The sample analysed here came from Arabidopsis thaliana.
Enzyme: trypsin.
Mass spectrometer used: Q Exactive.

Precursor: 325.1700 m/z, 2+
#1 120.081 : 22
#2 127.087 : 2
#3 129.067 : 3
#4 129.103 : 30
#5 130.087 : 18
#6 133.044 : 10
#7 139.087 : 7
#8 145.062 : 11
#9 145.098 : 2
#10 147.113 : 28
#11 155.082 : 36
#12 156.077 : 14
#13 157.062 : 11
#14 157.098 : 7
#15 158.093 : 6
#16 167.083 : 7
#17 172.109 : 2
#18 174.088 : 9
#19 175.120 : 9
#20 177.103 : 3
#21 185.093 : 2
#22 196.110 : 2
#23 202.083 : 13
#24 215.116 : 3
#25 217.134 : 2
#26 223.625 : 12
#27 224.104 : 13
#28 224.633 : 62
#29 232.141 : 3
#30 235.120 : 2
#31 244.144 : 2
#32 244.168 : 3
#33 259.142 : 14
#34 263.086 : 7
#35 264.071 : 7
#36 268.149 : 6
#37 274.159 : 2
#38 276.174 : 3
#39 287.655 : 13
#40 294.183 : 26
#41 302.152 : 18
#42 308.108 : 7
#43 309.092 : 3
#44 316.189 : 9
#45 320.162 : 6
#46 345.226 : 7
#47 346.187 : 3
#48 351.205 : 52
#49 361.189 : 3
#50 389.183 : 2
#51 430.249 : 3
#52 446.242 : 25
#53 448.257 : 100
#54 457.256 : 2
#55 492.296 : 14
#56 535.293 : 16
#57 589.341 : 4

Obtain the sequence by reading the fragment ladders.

Taking the precursor at m/z 325.1700 with its charge of 2+, we get a neutral mass of 648.325 Da.

Starting from water plus a proton (19.018), the y series reads from the C-terminus:
y1 147.113: +128.095 = K
y2 294.183: +147.070 = F
y3 351.205: +57.022 = G
y4 448.257: +97.052 = P
y5 535.293: +87.036 = S
Final y -> MH+: 114.04 = a mass that would fit N, or G + G

What the steps support is [114.04]SPGFK; they leave the rest open.

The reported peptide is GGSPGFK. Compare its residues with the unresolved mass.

The gap of 114.04 is GG, calculated 114.043.
Calculated mass 648.323 Da; observed 648.325 Da.

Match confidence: fairly confident
Matched peaks: 147.11 is y1, 294.18 is y2, 351.21 is y3, 448.26 is y4, 224.63 is y4^2+, 535.29 is y5, 268.15 is y5^2+, 202.08 is b3, 129.10 is y1-H2O, 130.09 is y1-NH3, 276.17 is y2-H2O, 430.25 is y4-H2O, 259.14 is y5-H2O^2+, 287.66 is y6-H2O^2+, 174.09 is a3, 127.09 is internal PG-CO, 145.06 is internal GS, 155.08 is internal PG, 157.10 is internal SP-CO, 167.08 is internal SP-H2O, 185.09 is internal SP, 302.15 is internal PGF, 389.18 is internal SPGF, 120.08 is Imm-F